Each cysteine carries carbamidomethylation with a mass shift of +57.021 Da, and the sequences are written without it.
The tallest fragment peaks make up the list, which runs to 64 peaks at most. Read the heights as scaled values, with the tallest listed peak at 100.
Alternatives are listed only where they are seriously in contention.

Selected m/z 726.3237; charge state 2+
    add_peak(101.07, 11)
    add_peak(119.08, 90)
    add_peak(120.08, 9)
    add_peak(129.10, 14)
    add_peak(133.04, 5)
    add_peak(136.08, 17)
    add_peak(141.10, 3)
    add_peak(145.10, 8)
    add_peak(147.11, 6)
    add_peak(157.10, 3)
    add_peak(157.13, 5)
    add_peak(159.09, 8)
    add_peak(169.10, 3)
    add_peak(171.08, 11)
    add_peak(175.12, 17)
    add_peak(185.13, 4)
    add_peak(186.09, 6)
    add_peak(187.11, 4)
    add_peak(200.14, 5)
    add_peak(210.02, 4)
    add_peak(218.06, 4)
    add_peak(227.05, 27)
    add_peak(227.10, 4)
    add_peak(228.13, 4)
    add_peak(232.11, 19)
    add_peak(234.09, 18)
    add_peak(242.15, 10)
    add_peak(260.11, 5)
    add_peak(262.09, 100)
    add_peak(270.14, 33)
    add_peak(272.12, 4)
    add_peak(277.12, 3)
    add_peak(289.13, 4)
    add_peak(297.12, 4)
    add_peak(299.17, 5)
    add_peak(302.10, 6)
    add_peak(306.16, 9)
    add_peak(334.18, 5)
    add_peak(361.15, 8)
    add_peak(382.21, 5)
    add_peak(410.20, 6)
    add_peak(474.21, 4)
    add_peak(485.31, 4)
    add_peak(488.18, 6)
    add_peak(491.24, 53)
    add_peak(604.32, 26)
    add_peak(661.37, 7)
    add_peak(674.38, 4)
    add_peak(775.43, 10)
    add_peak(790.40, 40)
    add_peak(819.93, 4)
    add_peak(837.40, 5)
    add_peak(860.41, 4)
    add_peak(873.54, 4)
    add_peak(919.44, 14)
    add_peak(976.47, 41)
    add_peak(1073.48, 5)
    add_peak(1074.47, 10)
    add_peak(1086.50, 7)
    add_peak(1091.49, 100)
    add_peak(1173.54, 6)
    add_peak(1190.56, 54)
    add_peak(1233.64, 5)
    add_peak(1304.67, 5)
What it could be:
  TCVN[Deamidated]GEWIGQMR | 0.99
Chemical formula: C60H94N18O20S2; Calculated mass: 1450.6333 Da; Precursor error: -0.3 ppm; Backbone bonds with an ion: 9 of 11; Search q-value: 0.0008; Precursor neutral mass: 1450.633 Da; Order not fixed by the main ion series: T1-C2, G9-Q10
Ion assignments: 1091.49 [y9]; 262.09 [b2]; 1190.56 [y10]; 491.24 [y4]; 976.47 [y8]; 790.40 [y6]; 604.32 [y5]; 232.11 [internal CV-CO]; 234.09 [a2]; 175.12 [y1]; 919.44 [y7]; 101.07 [imm(Q)]; 1074.47 [y9-NH3]; 306.16 [y2]; 159.09 [imm(W)]; 361.15 [b3]; 186.09 [internal GQ]; 302.10 [internal N[Deamidated]GE]; 488.18 [internal N[Deamidated]GEW]; 1173.54 [y10-NH3]; 299.17 [internal IGQ]; 133.04 [imm(C(cam))]; 260.11 [internal CV]; 1073.48 [y9-H2O]; 474.21 [y4-NH3]; 289.13 [y2-NH3]; 272.12 [internal VN[Deamidated]G]

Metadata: The sample was prepared from Dicentrarchus labrax. Conditions of this sample: material: liver; time: 85 days of feeding. The digestion used trypsin. MS instrument: Q Exactive.